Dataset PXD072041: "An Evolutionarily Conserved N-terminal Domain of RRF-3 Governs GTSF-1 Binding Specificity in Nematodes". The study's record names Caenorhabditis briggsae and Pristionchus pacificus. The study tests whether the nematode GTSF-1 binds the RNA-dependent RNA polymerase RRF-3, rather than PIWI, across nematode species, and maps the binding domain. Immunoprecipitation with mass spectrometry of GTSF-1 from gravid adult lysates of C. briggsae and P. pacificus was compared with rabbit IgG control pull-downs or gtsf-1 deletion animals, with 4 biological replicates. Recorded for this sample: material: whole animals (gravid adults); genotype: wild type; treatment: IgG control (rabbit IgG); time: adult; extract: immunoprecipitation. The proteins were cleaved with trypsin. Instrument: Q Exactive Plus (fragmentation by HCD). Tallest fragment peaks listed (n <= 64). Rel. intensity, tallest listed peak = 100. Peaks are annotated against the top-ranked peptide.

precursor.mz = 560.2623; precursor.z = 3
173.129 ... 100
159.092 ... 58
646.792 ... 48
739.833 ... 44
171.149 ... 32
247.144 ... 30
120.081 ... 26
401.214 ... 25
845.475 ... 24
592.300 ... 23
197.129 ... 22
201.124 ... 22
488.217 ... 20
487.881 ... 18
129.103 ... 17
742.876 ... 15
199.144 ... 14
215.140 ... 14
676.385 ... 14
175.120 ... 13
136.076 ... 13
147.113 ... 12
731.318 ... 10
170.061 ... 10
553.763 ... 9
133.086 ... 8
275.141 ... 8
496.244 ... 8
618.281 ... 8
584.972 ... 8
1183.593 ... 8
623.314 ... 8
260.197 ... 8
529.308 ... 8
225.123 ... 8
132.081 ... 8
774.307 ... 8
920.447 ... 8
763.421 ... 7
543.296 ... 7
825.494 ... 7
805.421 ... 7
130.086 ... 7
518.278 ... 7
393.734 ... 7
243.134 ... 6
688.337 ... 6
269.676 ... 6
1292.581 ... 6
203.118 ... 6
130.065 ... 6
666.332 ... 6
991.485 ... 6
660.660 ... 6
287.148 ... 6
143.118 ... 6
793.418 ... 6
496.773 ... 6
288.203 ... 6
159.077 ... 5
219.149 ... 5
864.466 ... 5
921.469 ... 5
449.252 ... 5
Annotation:
175.120,y1
401.214,y3
529.308,y4
676.385,y5
805.421,y6
920.447,y7
991.485,y8
496.244,y8++
553.763,y9++
618.281,y10++
1292.581,y11
646.792,y11++
739.833,y12++
201.124,b2
731.318,y12-NH3++
173.129,a2
120.081,Imm-F
159.092,Imm-W
Hits:
- SIWGEDADEFKPER	99%
Formula: C74H107N19O26
Calculated mass: 1677.7635 Da
Precursor error: +1.0 ppm
Bonds covered: 11 of 13
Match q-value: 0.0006